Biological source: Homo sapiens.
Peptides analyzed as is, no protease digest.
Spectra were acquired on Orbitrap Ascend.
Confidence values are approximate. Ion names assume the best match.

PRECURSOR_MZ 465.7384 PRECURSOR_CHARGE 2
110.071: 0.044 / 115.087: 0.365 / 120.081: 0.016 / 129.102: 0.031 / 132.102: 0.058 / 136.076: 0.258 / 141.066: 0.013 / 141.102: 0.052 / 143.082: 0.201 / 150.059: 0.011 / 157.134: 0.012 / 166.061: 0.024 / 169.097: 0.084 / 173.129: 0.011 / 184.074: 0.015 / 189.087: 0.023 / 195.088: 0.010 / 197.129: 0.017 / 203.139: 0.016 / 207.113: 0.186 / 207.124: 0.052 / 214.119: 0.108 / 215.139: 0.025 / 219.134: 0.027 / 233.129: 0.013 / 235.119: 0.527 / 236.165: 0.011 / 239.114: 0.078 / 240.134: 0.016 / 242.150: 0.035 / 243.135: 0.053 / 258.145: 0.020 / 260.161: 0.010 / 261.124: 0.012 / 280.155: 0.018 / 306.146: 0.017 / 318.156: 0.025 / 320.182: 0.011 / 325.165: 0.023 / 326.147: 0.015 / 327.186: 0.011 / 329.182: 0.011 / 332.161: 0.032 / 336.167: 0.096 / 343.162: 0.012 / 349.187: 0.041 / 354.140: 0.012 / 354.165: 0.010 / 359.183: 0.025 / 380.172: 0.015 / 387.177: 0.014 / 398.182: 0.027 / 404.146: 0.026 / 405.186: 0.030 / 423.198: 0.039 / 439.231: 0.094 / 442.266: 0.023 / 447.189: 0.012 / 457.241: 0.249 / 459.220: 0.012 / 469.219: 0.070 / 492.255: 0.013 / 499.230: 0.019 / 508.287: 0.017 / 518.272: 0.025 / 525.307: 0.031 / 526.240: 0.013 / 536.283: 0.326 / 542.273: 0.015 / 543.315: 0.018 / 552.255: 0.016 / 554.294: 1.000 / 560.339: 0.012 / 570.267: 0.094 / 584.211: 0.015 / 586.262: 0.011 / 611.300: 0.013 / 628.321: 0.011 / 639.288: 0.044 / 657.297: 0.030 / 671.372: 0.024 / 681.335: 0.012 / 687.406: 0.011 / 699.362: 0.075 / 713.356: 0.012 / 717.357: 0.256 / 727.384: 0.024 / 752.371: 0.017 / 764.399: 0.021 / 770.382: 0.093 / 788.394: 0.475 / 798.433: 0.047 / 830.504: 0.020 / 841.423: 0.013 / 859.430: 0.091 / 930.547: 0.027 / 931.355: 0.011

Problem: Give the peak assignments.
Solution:
ion	m/z
y1 +L	132.102
y2 +S	219.134
y3 +T	320.182
y4 +H	457.241
y5 +P	554.294
y6 +Y	717.357
y6^2	359.183
y7 +A	788.394
y8 +A	859.430
b2 +AA	143.082
b3 +A	214.119
b6 +YPH	611.300
y4-H2O	439.231
y5-H2O	536.283
y7-H2O	770.382
y8-H2O	841.423
a2	115.087
internal TS	189.087
internal PH-CO	207.124
internal YP-CO	233.129
internal PH	235.119
internal HT	239.114
internal YP	261.124
internal AAY	306.146
internal PHT-H2O	318.156
internal HTS	326.147
internal AYP	332.161
internal PHT	336.167
internal YPH	398.182
internal PHTS	423.198
internal AYPH	469.219
internal YPHT	499.230
imm. H	110.071
imm. Y	136.076

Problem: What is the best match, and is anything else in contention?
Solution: AAAYPHTSL, probability 99%

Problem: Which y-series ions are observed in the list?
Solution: y1, y2, y3, y4, y5, y6, y7 and y8.